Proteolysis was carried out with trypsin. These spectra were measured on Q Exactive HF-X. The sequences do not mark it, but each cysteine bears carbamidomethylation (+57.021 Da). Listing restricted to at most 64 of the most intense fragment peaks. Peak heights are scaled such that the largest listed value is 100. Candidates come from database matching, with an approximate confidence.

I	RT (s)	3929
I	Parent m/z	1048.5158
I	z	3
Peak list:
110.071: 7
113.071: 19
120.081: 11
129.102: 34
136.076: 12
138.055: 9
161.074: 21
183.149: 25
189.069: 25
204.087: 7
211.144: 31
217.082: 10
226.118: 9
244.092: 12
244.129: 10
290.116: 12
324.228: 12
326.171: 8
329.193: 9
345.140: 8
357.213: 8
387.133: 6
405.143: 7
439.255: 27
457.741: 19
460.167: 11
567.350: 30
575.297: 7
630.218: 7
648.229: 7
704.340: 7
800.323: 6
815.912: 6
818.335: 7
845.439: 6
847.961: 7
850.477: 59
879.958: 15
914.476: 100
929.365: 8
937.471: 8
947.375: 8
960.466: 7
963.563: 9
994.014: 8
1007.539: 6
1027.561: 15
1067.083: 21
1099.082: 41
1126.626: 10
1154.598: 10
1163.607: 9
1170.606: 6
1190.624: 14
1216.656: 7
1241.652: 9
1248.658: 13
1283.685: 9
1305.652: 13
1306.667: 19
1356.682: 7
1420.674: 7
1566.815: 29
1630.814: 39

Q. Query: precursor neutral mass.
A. 3142.526 Da. Working: subtract the proton mass 1.00728 from the m/z, then multiply by 3.

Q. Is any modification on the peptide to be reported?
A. Yes (oxidation on M24).

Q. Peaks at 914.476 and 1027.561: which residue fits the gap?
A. Subtraction gives 113.085, which matches the residue mass of leucine or isoleucine (L/I) (113.084).

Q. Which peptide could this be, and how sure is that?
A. GMTDQDGLEPIIDKPLDDYLPLEM(+15.99)VGPR
Confidence: 99%

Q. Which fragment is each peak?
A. immonium Y = 136.076 | a2+ = 161.074 | PI-CO internal = 183.149 | b2+ = 189.069 | PI internal = 211.144 | TD internal = 217.082 | DQ internal = 244.092 | DK internal = 244.129 | b3+ = 290.116 | PII internal = 324.228 | PLD internal = 326.171 | y3+ = 329.193 | TDQ internal = 345.140 | IDK internal = 357.213 | b4-H2O+ = 387.133 | b4+ = 405.143 | PIID internal = 439.255 | y8++ = 457.741 | TDQD internal = 460.167 | PIIDK internal = 567.350 | y5+ = 575.297 | b6-H2O+ = 630.218 | b6+ = 648.229 | y6+ = 704.340 | b8-H2O+ = 800.323 | y14++ = 815.912 | b8+ = 818.335 | y15-CH4SO++ = 847.961 | y8-CH4SO+ = 850.477 | y15++ = 879.958 | y8+ = 914.476 | b9-H2O+ = 929.365 | y16++ = 937.471 | b9+ = 947.375 | y9-CH4SO+ = 963.563 | y17++ = 994.014 | y9+ = 1027.561 | y19-CH4SO++ = 1067.083 | y19++ = 1099.082 | y10-CH4SO+ = 1126.626 | y20-H2O++ = 1154.598 | y20++ = 1163.607 | y10+ = 1190.624 | y22-CH4SO++ = 1216.656 | y11-CH4SO+ = 1241.652 | y22++ = 1248.658 | y11+ = 1305.652 | y12-CH4SO+ = 1356.682 | y12+ = 1420.674 | y14-CH4SO+ = 1566.815 | y14+ = 1630.814

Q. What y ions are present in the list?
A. y3, y5, y6, y8, y9, y10, y11, y12, y14, y15, y16, y17, y19, y20 and y22.

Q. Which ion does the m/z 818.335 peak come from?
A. The signal at m/z 818.335 corresponds to b8+, namely the first 8 residues (GMTDQDGL), charge 1+.

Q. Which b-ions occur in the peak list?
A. b2, b3, b4, b6, b8 and b9.